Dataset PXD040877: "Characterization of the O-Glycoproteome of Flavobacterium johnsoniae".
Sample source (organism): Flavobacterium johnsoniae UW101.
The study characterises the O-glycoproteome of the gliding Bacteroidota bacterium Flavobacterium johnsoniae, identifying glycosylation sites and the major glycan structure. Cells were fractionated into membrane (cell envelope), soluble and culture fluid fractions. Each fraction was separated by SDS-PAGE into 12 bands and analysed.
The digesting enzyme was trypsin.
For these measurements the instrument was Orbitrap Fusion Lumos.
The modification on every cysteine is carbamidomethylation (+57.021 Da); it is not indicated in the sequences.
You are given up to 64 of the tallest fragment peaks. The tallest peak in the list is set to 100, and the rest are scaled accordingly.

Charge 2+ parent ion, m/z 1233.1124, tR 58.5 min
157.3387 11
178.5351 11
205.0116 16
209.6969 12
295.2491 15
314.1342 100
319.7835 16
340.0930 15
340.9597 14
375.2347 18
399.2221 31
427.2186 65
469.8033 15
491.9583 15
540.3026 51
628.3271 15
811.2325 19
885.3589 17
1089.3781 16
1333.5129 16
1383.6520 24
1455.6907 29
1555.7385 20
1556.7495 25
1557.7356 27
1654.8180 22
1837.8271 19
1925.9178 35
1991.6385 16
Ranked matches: {"[Delta:H(2)C(2)]-TADLIAEAVTAMEFKASAEDISR": "tentative"}
Identified fragments: 314.1342 b3+; 375.2347 y3+; 399.2221 a4+; 427.2186 b4+; 540.3026 b5+; 1383.6520 y12+; 1555.7385 y14+; 1556.7495 y14+ isotope; 1654.8180 y15+; 1925.9178 y18+